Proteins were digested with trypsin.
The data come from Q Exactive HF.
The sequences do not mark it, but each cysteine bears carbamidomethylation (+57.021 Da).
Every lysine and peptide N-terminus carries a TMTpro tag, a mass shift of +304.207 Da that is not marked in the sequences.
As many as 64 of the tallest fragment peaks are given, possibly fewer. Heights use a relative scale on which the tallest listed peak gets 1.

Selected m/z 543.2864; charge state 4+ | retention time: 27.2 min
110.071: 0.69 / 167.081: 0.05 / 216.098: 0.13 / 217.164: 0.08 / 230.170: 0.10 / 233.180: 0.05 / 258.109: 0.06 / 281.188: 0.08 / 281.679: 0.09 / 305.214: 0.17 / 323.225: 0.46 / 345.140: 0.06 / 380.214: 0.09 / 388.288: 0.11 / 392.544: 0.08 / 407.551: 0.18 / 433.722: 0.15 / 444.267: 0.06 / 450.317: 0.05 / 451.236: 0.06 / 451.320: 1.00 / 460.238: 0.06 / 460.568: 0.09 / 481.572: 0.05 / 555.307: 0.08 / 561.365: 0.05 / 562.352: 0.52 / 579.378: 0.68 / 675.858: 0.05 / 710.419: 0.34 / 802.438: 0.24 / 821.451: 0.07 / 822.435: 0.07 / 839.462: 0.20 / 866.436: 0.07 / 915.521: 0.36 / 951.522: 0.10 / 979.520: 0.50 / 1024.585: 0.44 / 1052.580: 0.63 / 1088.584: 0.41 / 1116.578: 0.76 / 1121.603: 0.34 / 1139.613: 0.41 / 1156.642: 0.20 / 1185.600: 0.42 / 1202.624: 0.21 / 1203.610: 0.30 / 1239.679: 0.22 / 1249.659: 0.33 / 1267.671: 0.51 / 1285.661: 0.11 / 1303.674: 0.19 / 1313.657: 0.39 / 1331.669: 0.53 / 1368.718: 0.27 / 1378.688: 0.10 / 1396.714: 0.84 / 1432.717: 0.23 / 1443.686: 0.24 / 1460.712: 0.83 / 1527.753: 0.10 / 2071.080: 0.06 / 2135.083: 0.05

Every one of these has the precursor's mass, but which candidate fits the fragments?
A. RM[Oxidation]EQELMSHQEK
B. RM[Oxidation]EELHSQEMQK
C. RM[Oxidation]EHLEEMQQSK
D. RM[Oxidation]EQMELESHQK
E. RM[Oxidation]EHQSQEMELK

B - RM[Oxidation]EELHSQEMQK. How many b and y ions does each candidate match? 1 for A, 11 for B, 2 for C, 2 for D and 1 for E.

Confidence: firm
Ion assignments: 451.32 [y1], 579.38 [y2], 710.42 [y3], 839.46 [y4], 866.44 [b4], 433.72 [b4²⁺], 979.52 [b5], 1116.58 [b6], 1203.61 [b7], 1331.67 [b8], 1460.71 [b9], 561.37 [y2-H2O], 562.35 [y2-NH3], 281.68 [y2-NH3²⁺], 821.45 [y4-H2O], 822.44 [y4-NH3], 802.44 [b4-CH4SO], 915.52 [b5-CH4SO], 1052.58 [b6-CH4SO], 1139.61 [b7-CH4SO], 1185.60 [b7-H2O], 1267.67 [b8-CH4SO], 1313.66 [b8-H2O], 1396.71 [b9-CH4SO], 1443.69 [b9-NH3], 1527.75 [b10-CH4SO], 951.52 [a5], 1088.58 [a6], 1303.67 [a8], 1432.72 [a9], 216.10 [internal SQ], 258.11 [internal QE], 345.14 [internal SQE], 110.07 [immonium H], 305.21 [cleaved tag]